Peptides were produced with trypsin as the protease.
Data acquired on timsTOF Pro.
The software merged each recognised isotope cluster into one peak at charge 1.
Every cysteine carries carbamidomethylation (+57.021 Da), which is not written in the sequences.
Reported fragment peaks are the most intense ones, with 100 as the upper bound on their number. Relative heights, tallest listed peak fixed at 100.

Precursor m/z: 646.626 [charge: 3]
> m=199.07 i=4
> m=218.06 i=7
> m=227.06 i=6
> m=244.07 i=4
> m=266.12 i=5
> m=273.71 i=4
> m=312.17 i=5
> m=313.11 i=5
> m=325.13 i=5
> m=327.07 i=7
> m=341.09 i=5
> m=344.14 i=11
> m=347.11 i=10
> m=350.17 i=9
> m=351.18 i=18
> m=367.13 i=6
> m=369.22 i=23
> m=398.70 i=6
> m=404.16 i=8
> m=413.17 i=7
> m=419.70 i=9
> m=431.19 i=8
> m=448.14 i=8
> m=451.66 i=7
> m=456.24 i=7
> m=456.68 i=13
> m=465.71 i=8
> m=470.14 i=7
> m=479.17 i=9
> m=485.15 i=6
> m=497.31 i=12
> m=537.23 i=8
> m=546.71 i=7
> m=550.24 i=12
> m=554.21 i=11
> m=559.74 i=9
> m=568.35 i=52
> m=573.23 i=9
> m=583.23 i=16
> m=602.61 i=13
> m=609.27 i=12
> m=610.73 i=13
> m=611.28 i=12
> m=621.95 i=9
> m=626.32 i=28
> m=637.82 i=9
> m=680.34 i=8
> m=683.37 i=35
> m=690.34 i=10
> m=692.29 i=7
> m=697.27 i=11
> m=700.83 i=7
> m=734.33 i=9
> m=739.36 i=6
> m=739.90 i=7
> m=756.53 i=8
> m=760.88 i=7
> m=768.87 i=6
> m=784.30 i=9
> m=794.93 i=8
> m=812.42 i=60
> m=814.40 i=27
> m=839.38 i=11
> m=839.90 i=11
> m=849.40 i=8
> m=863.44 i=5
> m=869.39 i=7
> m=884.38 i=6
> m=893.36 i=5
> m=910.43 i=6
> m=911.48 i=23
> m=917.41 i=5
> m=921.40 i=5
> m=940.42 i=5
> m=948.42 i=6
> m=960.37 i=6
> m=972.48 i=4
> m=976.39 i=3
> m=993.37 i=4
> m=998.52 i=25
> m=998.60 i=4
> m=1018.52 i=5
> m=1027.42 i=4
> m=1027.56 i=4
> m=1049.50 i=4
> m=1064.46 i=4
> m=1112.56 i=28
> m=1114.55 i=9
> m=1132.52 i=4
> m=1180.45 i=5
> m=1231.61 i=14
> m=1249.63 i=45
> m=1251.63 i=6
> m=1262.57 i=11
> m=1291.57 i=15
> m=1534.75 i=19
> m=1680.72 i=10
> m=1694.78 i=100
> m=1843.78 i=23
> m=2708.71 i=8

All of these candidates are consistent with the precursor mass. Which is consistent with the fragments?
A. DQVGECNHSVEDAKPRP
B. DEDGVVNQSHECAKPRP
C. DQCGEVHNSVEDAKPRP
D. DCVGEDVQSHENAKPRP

Result: C, DQCGEVHNSVEDAKPRP.

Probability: 0.99
Peak assignments:
1694.78  y15
812.42  y7
568.35  y5
1249.63  y11
683.37  y6
1112.56  y10
998.52  y9
369.22  y3
911.48  y8
1534.75  y14
351.18  internal-VHN
1231.61  y11-H2O
497.31  y4
839.38  y15-NH3^2+
456.24  y8^2+
739.36  y13^2+
227.06  b2-NH3